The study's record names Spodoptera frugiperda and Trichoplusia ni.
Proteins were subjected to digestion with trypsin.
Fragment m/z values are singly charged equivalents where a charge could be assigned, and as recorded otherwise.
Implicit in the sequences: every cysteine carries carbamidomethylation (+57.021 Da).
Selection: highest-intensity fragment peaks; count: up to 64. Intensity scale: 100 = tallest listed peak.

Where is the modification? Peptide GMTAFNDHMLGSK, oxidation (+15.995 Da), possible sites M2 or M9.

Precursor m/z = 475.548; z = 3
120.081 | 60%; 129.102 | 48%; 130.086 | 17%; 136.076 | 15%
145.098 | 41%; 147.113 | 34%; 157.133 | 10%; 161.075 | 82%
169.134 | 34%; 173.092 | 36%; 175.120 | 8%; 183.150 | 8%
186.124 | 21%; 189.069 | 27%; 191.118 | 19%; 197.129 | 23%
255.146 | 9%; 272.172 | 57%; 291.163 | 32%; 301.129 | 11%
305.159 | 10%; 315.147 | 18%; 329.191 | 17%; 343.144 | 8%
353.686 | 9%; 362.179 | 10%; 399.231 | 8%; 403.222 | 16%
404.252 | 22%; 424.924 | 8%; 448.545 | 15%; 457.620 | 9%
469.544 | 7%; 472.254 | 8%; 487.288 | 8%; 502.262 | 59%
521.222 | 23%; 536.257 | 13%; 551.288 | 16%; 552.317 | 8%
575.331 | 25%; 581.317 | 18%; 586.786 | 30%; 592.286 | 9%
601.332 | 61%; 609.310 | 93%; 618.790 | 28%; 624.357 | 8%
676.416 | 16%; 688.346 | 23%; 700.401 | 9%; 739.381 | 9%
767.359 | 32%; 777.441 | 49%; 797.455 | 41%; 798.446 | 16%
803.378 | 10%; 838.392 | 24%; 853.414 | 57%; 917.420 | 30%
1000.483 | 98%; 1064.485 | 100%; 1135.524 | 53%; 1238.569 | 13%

The modification resides on M9; written in full, GMTAFNDHM(+15.99)LGSK. Take y8+ at 917.420, y9+ at 1064.485 and y10+ at 1135.524: this evidence fits M9 and not M2.

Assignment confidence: secure, 99%
Ion assignments:
imm(F) 120.081
y1-H2O+ 129.102
y1-NH3+ 130.086
y1+ 147.113
a2+ 161.075
b2+ 189.069
y3+ 291.163
b4-H2O+ 343.144
y4+ 404.252
p-H2O+++ 469.544
y5-CH4SO+ 487.288
y5+ 551.288
y11-CH4SO++ 586.786
y11++ 618.790
y6+ 688.346
y7-CH4SO+ 739.381
y7+ 803.378
y8-CH4SO+ 853.414
y8+ 917.420
y9-CH4SO+ 1000.483
y9+ 1064.485
y10+ 1135.524